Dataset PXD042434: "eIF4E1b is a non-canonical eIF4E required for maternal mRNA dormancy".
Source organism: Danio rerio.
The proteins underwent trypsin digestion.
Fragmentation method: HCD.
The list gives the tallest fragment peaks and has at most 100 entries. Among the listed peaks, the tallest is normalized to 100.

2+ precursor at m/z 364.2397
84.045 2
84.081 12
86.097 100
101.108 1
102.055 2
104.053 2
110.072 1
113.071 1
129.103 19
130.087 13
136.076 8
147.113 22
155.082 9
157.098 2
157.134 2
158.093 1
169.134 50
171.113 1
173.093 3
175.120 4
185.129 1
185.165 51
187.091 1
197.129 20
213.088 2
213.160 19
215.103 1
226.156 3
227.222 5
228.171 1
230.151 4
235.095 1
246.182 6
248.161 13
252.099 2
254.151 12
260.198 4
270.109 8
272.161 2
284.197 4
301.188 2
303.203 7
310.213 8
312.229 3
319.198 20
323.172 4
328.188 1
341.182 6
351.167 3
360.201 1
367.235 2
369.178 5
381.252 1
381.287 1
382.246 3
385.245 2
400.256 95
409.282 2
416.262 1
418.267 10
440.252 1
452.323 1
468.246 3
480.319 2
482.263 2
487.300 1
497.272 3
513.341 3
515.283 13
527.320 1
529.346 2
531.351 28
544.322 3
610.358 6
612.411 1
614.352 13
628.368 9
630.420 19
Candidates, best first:
#1 PVLVATK (near certain, 99%)
Modifications: none
Monoisotopic mass: 726.4640 Da
Error: +1.2 ppm
Matched intensity: 78%
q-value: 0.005
Measured neutral mass: 726.465 Da
Residues whose order the peaks leave open: none
Annotated peaks:
y1 147.113
y2 248.161
y3 319.198
y4 418.267
y5 531.351
y6 630.420
b2 197.129
b3 310.213
b4 409.282
b5 480.319
y1-H2O 129.103
y1-NH3 130.087
y2-H2O 230.151
y3-H2O 301.188
y4-H2O 400.256
y5-H2O 513.341
y6-H2O 612.411
a2 169.134
a4 381.287
a5 452.323
int. AT-H2O 155.082
int. VA 171.113
int. AT 173.093
int. VL-CO 185.165
int. VL 213.160
int. VAT-H2O 254.151
int. VAT 272.161
int. LVA 284.197
int. VLV 312.229
int. LVAT 385.245
Imm-K-NH3 84.081
Imm-L/I 86.097
Imm-K 101.108